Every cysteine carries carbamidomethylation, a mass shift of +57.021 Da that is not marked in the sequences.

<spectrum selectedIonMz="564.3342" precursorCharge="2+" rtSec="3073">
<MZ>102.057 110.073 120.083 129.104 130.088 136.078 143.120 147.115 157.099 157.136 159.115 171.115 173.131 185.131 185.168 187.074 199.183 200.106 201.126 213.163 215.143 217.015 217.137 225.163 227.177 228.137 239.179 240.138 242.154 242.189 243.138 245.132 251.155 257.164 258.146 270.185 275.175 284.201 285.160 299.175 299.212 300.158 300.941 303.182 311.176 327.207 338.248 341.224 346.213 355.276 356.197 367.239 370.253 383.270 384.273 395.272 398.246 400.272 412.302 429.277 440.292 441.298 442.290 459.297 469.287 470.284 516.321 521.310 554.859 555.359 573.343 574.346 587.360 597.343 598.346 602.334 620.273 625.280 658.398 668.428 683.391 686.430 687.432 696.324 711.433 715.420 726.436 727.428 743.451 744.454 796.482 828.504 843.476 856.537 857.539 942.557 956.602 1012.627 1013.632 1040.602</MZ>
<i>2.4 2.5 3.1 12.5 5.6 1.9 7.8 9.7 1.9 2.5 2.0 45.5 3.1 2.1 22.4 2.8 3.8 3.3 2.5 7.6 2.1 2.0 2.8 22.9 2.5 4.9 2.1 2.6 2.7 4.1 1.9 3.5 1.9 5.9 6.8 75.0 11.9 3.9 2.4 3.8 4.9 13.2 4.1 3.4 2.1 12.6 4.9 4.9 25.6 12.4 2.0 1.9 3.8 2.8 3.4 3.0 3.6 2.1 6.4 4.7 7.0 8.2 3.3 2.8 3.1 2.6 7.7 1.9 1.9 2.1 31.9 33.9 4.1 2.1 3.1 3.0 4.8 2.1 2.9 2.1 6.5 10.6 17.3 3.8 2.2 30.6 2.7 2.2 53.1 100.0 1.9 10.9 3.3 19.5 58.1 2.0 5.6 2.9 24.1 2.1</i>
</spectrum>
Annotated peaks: 147.115 is y1+ +K, 275.175 is y3+ +GA, 346.213 is y4+ +A, 587.360 is y6+ +LQ, 658.398 is y7+ +A, 715.420 is y8+ +G, 828.504 is y9+ +L, 187.074 is b2+ +AD, 300.158 is b3+ +I, 129.104 is y1-H2O+, 130.088 is y1-NH3+, 201.126 is y2-NH3+, 257.164 is y3-H2O+, 258.146 is y3-NH3+
Assignment: ADILGALQAGAK 90%
Error: +17.0 ppm
Measured neutral mass: 1126.654 Da
Another precursor seems to contribute: IGVIGLGGIAQK, 2+, precursor 563.36. Ions: 171.115 is b2+, 270.185 is b3+, 383.270 is b4+, 440.292 is b5+, 459.297 is y4+, 516.321 is y5+, 573.343 is y6+, 686.430 is y7+, 743.451 is y8+, 856.537 is y9+, 1012.627 is y11+

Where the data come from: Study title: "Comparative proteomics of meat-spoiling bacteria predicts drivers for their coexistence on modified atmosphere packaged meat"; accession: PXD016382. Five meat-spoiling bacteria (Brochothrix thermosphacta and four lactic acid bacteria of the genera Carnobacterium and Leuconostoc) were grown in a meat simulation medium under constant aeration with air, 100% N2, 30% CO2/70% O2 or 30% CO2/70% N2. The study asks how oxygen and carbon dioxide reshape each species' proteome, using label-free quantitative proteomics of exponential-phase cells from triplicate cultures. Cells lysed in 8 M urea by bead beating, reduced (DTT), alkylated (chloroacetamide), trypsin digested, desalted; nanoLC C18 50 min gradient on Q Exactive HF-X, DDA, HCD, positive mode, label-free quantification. Experimental condition: material: bacterial cells; medium: meat simulation medium; time: exponential growth phase. Digest: trypsin. How were the spectra acquired? On Q Exactive HF-X, using HCD.